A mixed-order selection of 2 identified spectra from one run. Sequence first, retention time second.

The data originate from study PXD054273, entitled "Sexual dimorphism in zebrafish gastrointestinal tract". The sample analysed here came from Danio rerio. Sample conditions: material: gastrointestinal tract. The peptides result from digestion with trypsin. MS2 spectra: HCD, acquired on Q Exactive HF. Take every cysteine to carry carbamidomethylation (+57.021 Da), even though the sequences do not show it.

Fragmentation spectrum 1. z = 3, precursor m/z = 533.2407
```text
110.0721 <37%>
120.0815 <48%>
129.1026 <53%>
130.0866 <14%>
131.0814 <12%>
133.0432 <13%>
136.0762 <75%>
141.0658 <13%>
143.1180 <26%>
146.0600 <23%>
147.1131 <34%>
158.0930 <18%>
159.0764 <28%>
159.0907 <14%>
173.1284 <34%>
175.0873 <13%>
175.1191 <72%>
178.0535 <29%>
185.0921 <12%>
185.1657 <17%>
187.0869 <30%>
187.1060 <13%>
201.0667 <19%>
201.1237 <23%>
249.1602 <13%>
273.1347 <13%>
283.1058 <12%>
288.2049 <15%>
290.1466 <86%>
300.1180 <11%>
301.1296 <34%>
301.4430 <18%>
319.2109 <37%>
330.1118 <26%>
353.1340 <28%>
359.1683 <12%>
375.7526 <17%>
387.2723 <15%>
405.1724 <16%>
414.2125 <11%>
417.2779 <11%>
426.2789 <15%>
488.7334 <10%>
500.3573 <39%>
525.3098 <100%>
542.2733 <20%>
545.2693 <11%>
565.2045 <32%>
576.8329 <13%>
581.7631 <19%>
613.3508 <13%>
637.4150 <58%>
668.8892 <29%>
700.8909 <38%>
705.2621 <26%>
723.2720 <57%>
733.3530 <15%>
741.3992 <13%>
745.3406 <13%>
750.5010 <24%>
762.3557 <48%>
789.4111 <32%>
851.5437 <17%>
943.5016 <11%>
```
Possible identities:
- YHLQYGIGTCN(deam)DR (0.99)
Identified fragments: 175.1191 = y1+ | 290.1466 = y2+ | 405.1724 = y3+ | 565.2045 = y4+ | 283.1058 = y4++ | 723.2720 = y6+ | 301.1296 = b2+ | 414.2125 = b3+ | 542.2733 = b4+ | 762.3557 = b6+ | 158.0930 = y1-NH3+ | 705.2621 = y6-H2O+ | 353.1340 = y6-H2O++ | 273.1347 = a2+ | 110.0721 = immonium H | 133.0432 = immonium C(cam) | 136.0762 = immonium Y
Eluted at 37.6 min

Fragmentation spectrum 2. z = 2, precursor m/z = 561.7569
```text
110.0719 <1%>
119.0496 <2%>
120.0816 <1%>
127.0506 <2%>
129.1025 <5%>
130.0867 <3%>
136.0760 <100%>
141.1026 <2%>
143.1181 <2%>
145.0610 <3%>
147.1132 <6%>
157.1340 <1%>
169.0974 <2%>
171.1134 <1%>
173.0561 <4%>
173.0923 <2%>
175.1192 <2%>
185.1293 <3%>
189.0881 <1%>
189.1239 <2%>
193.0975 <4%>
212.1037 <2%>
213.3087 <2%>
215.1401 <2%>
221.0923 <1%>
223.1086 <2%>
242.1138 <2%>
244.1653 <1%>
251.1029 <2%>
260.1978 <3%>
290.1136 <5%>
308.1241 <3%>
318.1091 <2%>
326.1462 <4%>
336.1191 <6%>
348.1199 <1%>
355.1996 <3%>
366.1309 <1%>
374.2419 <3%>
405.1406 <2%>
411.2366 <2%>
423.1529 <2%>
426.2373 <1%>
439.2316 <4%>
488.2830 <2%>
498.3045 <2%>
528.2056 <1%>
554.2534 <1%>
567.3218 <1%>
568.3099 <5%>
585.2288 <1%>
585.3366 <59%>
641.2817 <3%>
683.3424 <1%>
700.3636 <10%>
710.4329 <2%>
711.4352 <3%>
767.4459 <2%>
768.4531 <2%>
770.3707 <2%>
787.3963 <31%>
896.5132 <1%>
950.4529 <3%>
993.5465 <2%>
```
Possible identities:
- N(deam)GYSDPNNLK (0.98)
Identified fragments: 147.1132 = y1+ | 260.1978 = y2+ | 374.2419 = y3+ | 488.2830 = y4+ | 585.3366 = y5+ | 700.3636 = y6+ | 787.3963 = y7+ | 950.4529 = y8+ | 173.0561 = b2+ | 336.1191 = b3+ | 423.1529 = b4+ | 129.1025 = y1-H2O+ | 130.0867 = y1-NH3+ | 568.3099 = y5-NH3+ | 683.3424 = y6-NH3+ | 770.3707 = y7-NH3+ | 318.1091 = b3-H2O+ | 405.1406 = b4-H2O+ | 145.0610 = a2+ | 308.1241 = a3+ | 193.0975 = internal-GY-CO | 212.1037 = internal-PN | 221.0923 = internal-GY | 223.1086 = internal-YS-CO | 251.1029 = internal-YS | 326.1462 = internal-PNN | 348.1199 = internal-YSD-H2O | 366.1309 = internal-YSD | 439.2316 = internal-PNNL | 136.0760 = immonium Y
Eluted at 15.3 min